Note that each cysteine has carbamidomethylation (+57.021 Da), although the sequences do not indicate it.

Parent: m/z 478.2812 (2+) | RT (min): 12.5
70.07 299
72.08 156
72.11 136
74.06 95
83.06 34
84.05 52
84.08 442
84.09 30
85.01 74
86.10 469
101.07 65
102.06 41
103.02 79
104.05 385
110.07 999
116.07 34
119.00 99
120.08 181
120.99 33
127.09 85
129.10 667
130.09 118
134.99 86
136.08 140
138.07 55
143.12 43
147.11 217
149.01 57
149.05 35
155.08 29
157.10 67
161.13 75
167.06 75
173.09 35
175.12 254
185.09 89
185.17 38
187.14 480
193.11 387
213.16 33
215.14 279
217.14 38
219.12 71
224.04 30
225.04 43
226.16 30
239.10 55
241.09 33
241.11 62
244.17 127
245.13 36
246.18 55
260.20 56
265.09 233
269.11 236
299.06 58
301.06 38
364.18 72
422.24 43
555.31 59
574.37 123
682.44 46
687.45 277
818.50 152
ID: HMLSAIKR
Confidence in the match: confident
Close rivals: none found
Modified residues: none | Elemental formula: C41H74N14O10S | Protein: Adenosylhomocysteinase (ahcY, Q1PUP9) | Position in protein: 311-318 | Observed mass: 954.548 Da
Annotated peaks: 175.12 (y1), 574.37 (y5), 687.45 (y6), 818.50 (y7), 269.11 (b2), 364.18 (b3-H2O), 241.11 (a2), 84.08 (K-NH3 immonium), 86.10 (L/I immonium), 104.05 (M immonium), 110.07 (H immonium)

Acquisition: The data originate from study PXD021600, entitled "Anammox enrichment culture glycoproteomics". Species listed for the study: Candidatus Kuenenia stuttgartensis and Candidatus Brocadia sapporoensis. Bead-beating lysis, TCA precipitation, reduction/alkylation, trypsin digestion, HLB desalting, optional ZIC glycopeptide enrichment or in-gel digestion; nanoLC C18 on Q Exactive Plus, DDA top10 (MS2 17K or 140K resolution). Recorded for this sample: material: enrichment culture biomass. Cleaved with trypsin. Fragmented by HCD.